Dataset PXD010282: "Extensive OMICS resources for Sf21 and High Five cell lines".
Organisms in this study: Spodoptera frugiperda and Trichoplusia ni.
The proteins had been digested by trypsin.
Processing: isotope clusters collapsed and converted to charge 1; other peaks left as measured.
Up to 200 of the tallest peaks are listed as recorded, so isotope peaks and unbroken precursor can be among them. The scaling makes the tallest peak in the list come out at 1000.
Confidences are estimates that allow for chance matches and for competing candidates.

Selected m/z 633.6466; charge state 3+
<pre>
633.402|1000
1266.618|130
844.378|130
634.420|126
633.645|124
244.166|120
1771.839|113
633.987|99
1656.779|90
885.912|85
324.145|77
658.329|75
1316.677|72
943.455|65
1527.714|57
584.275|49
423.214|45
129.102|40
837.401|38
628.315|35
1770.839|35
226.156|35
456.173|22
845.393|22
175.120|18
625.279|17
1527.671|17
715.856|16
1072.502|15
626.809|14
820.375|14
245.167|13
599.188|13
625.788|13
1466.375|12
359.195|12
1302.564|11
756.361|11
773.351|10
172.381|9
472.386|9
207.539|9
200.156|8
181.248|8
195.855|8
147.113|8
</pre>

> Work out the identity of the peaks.
y1 +K	147.11
y2 +P	244.17
y7	820.38
y11^2	658.33
y12^2 +N[Deamidated]	715.86
y13^2 +D	773.35
y14^2 +Q	837.40
y15 +P	1770.84
y15^2	885.91
b2 +KP	226.16
b5 +QDN[Deamidated]	584.28
b13	1527.71
y1-H2O	129.10
y14-NH3	1656.78
prec^3	633.65
int. PQDN[Deamidated]	456.17
y2 M+1	245.17

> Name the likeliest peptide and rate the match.
KPQDN[Deamidated]LRPEGDFEQPK
Estimated probability: 99%